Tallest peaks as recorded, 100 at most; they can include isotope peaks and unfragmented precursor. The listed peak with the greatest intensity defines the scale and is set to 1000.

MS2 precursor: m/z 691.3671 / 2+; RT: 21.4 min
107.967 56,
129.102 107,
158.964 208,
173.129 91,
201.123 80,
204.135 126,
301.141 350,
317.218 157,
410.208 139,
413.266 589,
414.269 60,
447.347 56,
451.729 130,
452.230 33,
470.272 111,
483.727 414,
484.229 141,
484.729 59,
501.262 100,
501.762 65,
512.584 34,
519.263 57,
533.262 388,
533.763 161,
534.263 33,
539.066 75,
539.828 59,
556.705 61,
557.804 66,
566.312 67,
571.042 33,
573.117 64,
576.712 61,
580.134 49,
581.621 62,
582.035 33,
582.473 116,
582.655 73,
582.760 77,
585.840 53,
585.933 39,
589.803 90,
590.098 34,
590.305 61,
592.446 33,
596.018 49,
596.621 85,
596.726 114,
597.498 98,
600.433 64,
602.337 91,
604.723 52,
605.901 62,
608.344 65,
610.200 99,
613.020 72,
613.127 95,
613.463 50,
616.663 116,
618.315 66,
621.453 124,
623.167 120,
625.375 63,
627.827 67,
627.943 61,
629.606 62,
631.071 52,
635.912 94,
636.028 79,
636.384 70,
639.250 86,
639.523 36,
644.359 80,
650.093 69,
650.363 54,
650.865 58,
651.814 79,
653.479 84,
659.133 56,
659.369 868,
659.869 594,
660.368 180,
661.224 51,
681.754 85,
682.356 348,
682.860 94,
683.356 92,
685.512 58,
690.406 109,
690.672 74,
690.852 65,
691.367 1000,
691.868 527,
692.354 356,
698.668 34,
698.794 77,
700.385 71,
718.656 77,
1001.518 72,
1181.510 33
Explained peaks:
- y1-H2O, 129.10
- y2, 204.14
- y3, 317.22
- b7++, 410.21
- b4, 470.27
- b8++, 483.73
- b8++ M+1, 484.23
- b8++ M+2, 484.73
- b9++, 533.26
- b9++ M+1, 533.76
- b9++ M+2, 534.26
- b10++, 589.80
- b10++ M+1, 590.31
- b11++, 618.32
- y6-CH4SO, 636.38
- p-CH4SO++, 659.37
- p-CH4SO++ M+1, 659.87
- p-CH4SO++ M+2, 660.37
- b6, 682.36
- b6 M+1, 683.36
- p++, 691.37
- p++ M+1, 691.87
- y6, 700.39
- b9-CH4SO, 1001.52
Match: LRAEPDHM(ox)VLGK, 0.98
Modifications: oxidation on M8
Formula: C59H100N18O18S
Precursor mass error: +0.9 ppm
Share of listed intensity explained: 47%
Bonds covered: 7 of 11
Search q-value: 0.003
Residues the ladder does not order: L1-E4, P5-D6

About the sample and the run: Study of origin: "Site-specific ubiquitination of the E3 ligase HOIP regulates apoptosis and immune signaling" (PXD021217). The sample was taken from Homo sapiens. Protease used: trypsin. The peptide ions were fragmented by HCD; the mass spectrometer was Q Exactive.